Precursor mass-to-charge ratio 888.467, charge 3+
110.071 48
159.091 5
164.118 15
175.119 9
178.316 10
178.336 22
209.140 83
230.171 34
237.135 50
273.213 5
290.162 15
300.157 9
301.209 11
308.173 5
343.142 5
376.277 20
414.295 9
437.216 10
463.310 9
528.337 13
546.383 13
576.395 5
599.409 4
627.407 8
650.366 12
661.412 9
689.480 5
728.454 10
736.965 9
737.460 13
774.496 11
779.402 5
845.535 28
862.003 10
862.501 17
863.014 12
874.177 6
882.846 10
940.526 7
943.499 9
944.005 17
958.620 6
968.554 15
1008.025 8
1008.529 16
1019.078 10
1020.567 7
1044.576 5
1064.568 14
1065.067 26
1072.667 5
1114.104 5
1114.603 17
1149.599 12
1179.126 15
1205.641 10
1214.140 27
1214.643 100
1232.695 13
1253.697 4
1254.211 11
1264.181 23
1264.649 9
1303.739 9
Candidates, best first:
- HVAEVLEYTK(+229.16)DEQLESLFQR	very strong
Monoisotopic mass: 2662.3805 Da | Cleavages seen: 11 of 19 | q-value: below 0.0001 | Protein match: Eukaryotic translation initiation factor 2 subunit 1 (EIF2S1, P05198) | Location: 114-133 | Organism: Homo sapiens | Precursor neutral mass: 2662.379 Da
Explained peaks:
y1+	175.119
y5+	650.366
y6+	779.402
y8+	1020.567
y9+	1149.599
y13++	943.499
y14++	1008.025
y15++	1064.568
y16++	1114.104
y18++	1214.140
b2+	237.135
b3+	308.173
b4+	437.216
y18-NH3++	1205.641
b3-H2O+	290.162
a2+	209.140
internal VAE	300.157
immonium H	110.071
whole tag	230.171
y13++ isotope	944.005
y14++ isotope	1008.529
y15++ isotope	1065.067

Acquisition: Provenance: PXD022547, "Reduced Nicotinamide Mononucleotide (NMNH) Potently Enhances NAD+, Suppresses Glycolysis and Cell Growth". This one is from Homo sapiens. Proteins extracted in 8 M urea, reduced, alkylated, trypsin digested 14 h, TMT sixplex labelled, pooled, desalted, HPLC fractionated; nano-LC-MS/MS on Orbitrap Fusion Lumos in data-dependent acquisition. Conditions of this sample: material: cultured cells. Digest: trypsin. Precursors were fragmented using HCD; instrument: Orbitrap Fusion Lumos.